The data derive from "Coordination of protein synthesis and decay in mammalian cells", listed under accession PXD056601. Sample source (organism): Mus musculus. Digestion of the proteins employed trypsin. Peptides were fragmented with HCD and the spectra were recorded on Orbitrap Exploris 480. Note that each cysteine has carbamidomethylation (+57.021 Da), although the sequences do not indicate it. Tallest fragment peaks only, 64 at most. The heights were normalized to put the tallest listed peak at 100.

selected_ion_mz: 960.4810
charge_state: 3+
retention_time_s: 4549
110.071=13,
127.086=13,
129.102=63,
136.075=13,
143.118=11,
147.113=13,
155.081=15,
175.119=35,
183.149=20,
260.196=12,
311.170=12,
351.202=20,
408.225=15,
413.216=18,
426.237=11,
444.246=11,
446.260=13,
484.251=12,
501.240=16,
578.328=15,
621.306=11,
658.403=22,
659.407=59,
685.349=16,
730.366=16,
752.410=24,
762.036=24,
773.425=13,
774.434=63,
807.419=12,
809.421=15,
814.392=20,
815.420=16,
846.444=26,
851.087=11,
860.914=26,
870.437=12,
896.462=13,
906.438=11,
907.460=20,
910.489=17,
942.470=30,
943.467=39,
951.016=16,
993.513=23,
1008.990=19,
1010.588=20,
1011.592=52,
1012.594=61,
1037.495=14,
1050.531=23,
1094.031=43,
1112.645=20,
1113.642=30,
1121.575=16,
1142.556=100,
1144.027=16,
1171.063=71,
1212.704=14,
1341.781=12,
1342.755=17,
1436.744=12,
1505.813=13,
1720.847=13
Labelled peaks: a2 at 143.118, y1 at 175.119, b4-H2O at 311.170, b5-H2O at 408.225, b5 at 426.237, y5-NH3 at 484.251, b7-H2O at 578.328, y8 at 752.410, y9 at 809.421, b19 2+ at 815.420, y19 2+ at 860.914, y10 at 896.462, b21-H2O 2+ at 906.438, y11 at 993.513, y23 2+ at 1008.990, y24 2+ at 1037.495, y12 at 1050.531, y25 2+ at 1094.031, y13 at 1121.575, y26 2+ at 1142.556, y27 2+ at 1171.063, y19 at 1720.847
Best hit: GLTGPIGPP[Oxidation]GPAGAP[Oxidation]GDKGEAGPSGPPGPTGAR
Confidence: 40%
Other candidates: none close
Observed mass: 2878.421 Da